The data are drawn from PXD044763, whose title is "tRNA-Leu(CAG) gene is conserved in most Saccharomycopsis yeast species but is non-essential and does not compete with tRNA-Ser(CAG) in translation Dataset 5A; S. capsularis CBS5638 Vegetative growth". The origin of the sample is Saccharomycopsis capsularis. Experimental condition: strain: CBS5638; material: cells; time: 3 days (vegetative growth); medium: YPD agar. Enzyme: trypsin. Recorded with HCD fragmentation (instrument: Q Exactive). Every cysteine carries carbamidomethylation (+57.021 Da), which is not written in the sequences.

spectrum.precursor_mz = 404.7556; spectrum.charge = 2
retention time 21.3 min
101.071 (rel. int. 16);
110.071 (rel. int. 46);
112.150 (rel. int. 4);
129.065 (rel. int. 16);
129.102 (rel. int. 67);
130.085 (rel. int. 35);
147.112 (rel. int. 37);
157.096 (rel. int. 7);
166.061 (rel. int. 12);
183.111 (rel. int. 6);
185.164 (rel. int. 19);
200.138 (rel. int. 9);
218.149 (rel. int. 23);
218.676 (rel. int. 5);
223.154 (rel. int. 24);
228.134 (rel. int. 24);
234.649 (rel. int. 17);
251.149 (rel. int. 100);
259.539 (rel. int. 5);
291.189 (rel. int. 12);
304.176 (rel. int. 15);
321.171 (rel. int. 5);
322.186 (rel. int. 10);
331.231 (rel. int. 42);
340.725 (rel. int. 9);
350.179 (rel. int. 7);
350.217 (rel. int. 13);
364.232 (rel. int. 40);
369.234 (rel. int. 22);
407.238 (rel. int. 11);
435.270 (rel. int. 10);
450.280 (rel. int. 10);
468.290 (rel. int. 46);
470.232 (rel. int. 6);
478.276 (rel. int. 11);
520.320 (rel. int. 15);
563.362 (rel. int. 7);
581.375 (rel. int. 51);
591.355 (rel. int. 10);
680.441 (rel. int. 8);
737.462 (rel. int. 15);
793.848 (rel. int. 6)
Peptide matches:
- AGVIHLAK (near certain)
PTMs: none
Chemical formula: C37H65N11O9
Backbone bonds with an ion: 7 of 7
Order taken from the database: none
Peak annotations: 147.112 (y1), 218.149 (y2), 331.231 (y3), 468.290 (y4), 234.649 (y4 2+), 581.375 (y5), 291.189 (y5 2+), 680.441 (y6), 340.725 (y6 2+), 737.462 (y7), 369.234 (y7 2+), 129.065 (b2), 228.134 (b3), 478.276 (b5), 591.355 (b6), 129.102 (y1-H2O), 130.085 (y1-NH3), 450.280 (y4-H2O), 101.071 (a2), 200.138 (a3), 563.362 (a6), 157.096 (GV internal), 223.154 (IH-CO internal), 251.149 (IH internal), 322.186 (HLA internal), 350.217 (VIH internal), 364.232 (IHL internal), 407.238 (GVIH internal), 435.270 (IHLA internal), 110.071 (imm(H))